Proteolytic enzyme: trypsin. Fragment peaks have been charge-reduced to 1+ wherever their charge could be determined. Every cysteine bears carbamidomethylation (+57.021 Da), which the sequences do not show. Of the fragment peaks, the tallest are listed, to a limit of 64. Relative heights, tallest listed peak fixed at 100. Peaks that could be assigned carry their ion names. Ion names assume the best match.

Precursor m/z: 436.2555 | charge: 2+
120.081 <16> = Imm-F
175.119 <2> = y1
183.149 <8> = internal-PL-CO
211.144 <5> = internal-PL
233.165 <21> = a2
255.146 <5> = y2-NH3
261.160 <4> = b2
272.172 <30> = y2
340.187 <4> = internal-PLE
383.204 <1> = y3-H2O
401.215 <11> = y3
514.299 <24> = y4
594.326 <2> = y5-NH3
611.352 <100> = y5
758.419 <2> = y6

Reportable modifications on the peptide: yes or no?
No.

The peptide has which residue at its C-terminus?
Arginine (R).

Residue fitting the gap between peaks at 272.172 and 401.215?
Observed difference: 129.043. Matching residue: glutamate (E). Residue mass: 129.043.

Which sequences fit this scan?
LFPLEPR [99%]

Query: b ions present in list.
b2.

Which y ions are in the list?
y1, y2, y3, y4, y5 and y6.